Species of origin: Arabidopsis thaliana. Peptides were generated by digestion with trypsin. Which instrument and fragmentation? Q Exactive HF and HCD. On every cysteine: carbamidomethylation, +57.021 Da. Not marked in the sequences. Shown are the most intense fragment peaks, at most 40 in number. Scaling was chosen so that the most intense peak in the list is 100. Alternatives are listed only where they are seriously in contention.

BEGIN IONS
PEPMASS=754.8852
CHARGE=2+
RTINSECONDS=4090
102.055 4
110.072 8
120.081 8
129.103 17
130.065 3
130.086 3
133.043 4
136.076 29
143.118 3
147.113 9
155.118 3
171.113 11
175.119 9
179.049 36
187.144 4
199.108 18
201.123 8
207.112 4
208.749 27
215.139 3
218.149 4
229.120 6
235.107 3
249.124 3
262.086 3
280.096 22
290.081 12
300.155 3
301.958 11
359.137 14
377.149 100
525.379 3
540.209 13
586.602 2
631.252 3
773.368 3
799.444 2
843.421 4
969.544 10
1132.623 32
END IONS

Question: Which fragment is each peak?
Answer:
179.049  y1 +C
280.096  y2 +T
377.149  y3 +P
540.209  y4 +Y
525.379  b5
799.444  b7 +CN
969.544  b9 +VA
1132.623  b10 +Y
262.086  y2-H2O
359.137  y3-H2O
143.118  internal VA-CO
171.113  internal VA
199.108  internal PT
207.112  internal AY-CO
235.107  internal AY
133.043  C(cam) immonium
136.076  Y immonium

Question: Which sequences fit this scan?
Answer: KVLLACNVAYPTC
ID confidence: 99%
Other contenders: none found

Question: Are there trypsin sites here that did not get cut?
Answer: 1, namely after K1.

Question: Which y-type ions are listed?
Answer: y1, y2, y3 and y4.

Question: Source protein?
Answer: At1g66850 (At1g66850, Q9C9N7), residues 90 to 102 (not unique: other genes encoding it, 1).